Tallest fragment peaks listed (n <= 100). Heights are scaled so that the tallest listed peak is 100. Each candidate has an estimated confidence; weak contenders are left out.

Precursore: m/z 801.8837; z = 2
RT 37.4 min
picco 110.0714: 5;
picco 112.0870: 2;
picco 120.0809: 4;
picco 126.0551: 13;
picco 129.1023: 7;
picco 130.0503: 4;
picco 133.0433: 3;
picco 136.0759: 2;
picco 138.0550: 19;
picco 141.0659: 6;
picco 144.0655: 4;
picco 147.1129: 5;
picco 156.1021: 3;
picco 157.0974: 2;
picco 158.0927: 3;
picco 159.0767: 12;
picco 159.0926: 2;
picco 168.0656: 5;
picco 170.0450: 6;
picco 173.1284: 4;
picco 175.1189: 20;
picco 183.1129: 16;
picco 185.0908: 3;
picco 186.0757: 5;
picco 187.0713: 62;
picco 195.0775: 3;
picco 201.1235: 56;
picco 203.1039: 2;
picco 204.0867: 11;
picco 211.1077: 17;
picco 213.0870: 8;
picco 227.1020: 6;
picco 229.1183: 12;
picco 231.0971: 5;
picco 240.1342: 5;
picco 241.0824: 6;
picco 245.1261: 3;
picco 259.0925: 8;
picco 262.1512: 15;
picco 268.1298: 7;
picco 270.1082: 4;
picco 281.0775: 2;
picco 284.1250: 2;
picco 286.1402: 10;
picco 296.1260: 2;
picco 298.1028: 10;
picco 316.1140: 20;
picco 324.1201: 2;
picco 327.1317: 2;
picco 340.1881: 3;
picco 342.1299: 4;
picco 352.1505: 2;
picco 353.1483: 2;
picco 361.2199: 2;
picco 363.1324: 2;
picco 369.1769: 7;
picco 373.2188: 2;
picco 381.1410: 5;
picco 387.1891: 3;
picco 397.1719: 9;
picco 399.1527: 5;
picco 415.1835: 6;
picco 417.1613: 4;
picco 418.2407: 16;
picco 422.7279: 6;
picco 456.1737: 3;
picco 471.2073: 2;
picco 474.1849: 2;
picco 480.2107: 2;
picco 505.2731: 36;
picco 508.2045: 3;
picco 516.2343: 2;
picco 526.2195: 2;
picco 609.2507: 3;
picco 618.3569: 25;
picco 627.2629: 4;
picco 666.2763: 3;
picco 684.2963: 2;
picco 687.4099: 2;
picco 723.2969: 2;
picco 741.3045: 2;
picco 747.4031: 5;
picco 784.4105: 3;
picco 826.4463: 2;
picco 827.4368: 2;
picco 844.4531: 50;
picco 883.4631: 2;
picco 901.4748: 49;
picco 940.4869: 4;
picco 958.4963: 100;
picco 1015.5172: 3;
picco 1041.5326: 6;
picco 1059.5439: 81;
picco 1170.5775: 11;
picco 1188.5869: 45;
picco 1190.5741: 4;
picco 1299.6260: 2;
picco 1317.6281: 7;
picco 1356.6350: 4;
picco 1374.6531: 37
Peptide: EVGEETGGPELSGVSR [very high]
PTMs: none; Calculated mass: 1601.7533 Da; Bond coverage: 14 of 15; Protein's organism: Oryctolagus cuniculus; Neutral mass: 1601.753 Da; Stretches of unproven order: E1-V2
Assigned peaks:
| m/z | ion |
|---|---|
| 175.1189 | y1 |
| 262.1512 | y2 |
| 361.2199 | y3 |
| 418.2407 | y4 |
| 505.2731 | y5 |
| 618.3569 | y6 |
| 747.4031 | y7 |
| 844.4531 | y8 |
| 422.7279 | y8++ |
| 901.4748 | y9 |
| 958.4963 | y10 |
| 1059.5439 | y11 |
| 1188.5869 | y12 |
| 1317.6281 | y13 |
| 1374.6531 | y14 |
| 229.1183 | b2 |
| 286.1402 | b3 |
| 415.1835 | b4 |
| 158.0927 | y1-NH3 |
| 245.1261 | y2-NH3 |
| 826.4463 | y8-H2O |
| 883.4631 | y9-H2O |
| 940.4869 | y10-H2O |
| 1041.5326 | y11-H2O |
| 1170.5775 | y12-H2O |
| 1299.6260 | y13-H2O |
| 1356.6350 | y14-H2O |
| 211.1077 | b2-H2O |
| 268.1298 | b3-H2O |
| 397.1719 | b4-H2O |
| 526.2195 | b5-H2O |
| 627.2629 | b6-H2O |
| 741.3045 | b8-H2O |
| 201.1235 | a2 |
| 387.1891 | a4 |
| 129.1023 | internal-VG-CO |
| 141.0659 | internal-TG-H2O |
| 157.0974 | internal-VG |
| 159.0767 | internal-TG |
| 187.0713 | internal-GE |
| 203.1039 | internal-ET-CO |
| 213.0870 | internal-ET-H2O |
| 227.1020 | internal-PE |
| 231.0971 | internal-ET |
| 241.0824 | internal-EE-H2O |
| 259.0925 | internal-EE |
| 284.1250 | internal-GPE |
| 298.1028 | internal-GEE-H2O |
| 316.1140 | internal-GEE |
| 340.1881 | internal-PEL |
| 417.1613 | internal-GEET |
| 112.0870 | imm R-NH3 |

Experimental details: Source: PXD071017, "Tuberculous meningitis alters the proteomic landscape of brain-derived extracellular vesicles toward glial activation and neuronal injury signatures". The analysed material came from Oryctolagus cuniculus. The protease here was trypsin. The data come from Orbitrap Exploris 240.